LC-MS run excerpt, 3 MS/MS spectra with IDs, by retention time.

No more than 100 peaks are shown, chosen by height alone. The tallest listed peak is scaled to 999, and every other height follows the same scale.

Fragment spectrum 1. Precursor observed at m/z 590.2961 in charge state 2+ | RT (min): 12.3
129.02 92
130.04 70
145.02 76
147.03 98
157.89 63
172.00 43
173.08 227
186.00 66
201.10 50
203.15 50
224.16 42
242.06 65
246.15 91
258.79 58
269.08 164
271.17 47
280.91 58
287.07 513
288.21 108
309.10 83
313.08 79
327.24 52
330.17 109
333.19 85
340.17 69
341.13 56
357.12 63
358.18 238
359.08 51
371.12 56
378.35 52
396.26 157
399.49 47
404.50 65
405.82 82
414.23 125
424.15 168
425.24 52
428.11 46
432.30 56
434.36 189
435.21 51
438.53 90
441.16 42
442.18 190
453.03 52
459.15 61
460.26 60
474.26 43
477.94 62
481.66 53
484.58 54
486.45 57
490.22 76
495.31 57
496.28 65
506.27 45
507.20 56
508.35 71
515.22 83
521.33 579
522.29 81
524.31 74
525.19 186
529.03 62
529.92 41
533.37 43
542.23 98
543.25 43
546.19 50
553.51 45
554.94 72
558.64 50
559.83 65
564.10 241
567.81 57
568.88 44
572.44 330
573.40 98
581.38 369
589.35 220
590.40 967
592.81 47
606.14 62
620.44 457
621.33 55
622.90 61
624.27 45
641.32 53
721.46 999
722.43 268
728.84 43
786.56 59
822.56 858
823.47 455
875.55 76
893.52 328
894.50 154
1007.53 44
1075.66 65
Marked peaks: a2 (145.02) | y1 (147.03) | b2 (173.08) | y2 (246.15) | b3-H2O (269.08) | b3 (287.07) | a4 (330.17) | y3 (333.19) | b4-H2O (340.17) | b4 (358.18) | b4 M+1 (359.08) | y4 (434.36) | y4 M+1 (435.21) | b5-H2O (441.16) | b5-NH3 (442.18) | b5 (459.15) | y5 (521.33) | y5 M+1 (522.29) | b6-H2O (542.23) | precursor-H2O²⁺ (581.38) | y6 (620.44) | y6 M+1 (621.33) | b7-H2O (641.32) | y7 (721.46) | y7 M+1 (722.43) | y8 (822.56) | y8 M+1 (823.47) | y9-H2O (875.55) | y9 (893.52) | y9 M+1 (894.50) | y10 (1007.53)
Matches:
1. DGNATTVSTSVK - 99%

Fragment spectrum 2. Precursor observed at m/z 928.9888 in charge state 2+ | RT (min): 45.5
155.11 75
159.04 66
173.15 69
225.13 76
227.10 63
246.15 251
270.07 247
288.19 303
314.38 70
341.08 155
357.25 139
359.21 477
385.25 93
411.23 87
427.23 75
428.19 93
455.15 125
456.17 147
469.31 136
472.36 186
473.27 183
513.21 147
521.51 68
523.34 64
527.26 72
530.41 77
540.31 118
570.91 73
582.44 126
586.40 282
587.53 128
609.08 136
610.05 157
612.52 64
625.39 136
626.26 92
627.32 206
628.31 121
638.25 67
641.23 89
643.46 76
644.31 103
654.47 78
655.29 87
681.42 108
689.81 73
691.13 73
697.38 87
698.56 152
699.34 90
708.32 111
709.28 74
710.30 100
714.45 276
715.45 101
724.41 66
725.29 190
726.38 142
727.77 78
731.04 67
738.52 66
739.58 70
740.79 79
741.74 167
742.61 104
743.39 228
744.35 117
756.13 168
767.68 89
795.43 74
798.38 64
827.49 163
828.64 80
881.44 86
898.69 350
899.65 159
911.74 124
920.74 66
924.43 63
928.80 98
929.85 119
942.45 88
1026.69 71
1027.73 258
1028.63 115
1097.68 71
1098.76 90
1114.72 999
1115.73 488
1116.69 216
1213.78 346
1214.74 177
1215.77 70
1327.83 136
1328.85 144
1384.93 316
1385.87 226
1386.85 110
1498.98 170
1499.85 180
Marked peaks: b2-H2O (155.11) | b2 (173.15) | y2 (246.15) | b3-H2O (270.07) | b3 (288.19) | b4-H2O (341.08) | b4 or y3 (359.21) | b5-H2O (455.15) | b5-NH3 (456.17) | y4 (472.36) | b6-NH3 (513.21) | b6 (530.41) | y5 (586.40) | y5 M+1 (587.53) | b7-NH3 (627.32) | b7 (644.31) | y6 (714.45) | b8-H2O (725.29) | b8 (743.39) | b8 M+1 (744.35) | y7 (827.49) | y7 M+1 (828.64) | y8 (898.69) | y8 M+1 (899.65) | b10-NH3 (942.45) | y9 (1027.73) | y9 M+1 (1028.63) | y10-NH3 (1097.68) | y10 (1114.72) | y10 M+1 (1115.73) | y11 (1213.78) | y11 M+1 (1214.74) | y12 (1327.83) | y13 (1384.93) | y13 M+1 (1385.87) | y14 (1498.98) | y14 M+1 (1499.85)
Matches:
1. ATDANGNVSEALQNIIVK - 99%

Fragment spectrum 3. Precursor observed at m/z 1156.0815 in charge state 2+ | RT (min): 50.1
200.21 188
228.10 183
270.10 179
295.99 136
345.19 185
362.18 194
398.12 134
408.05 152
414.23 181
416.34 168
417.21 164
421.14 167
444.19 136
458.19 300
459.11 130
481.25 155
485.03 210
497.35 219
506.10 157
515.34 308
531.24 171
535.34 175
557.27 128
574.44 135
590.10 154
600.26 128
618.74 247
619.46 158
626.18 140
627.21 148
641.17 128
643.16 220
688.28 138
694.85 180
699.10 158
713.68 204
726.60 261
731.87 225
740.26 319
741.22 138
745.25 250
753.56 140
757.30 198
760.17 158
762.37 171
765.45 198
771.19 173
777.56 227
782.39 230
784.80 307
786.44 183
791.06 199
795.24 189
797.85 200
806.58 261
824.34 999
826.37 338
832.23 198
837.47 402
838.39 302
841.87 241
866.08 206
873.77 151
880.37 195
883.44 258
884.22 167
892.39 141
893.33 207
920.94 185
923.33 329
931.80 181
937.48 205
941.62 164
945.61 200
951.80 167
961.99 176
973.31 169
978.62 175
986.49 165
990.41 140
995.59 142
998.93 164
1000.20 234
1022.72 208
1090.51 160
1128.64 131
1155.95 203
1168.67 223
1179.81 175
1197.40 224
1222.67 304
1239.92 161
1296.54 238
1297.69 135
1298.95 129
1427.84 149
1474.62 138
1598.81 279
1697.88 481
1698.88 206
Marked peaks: b3-H2O (270.10) | b4 (345.19) | y3 (362.18) | b5 (444.19) | b6-H2O (497.35) | b6 (515.34) | y8 (824.34) | y9 (923.33) | b11-H2O (995.59) | y10 (1022.72) | y13 (1427.84) | y15 (1598.81) | y16 (1697.88) | y16 M+1 (1698.88)
Matches:
1. DTAGVAVVNGEIYVVGGFNSTNK - 99%

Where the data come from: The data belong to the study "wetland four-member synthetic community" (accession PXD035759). Cell pellets lysed in SDS/DTT buffer at 60 °C, TCA/acetone precipitation, filter-aided sample preparation with Trypsin/LysC digestion; 2D-LC-MS/MS, label-free, on an Orbitrap instrument. The protease used was trypsin. The fragmentation method was HCD, and the measurements were made on LTQ Orbitrap Elite. MS2 resolution: low (0.5 m/z tolerance).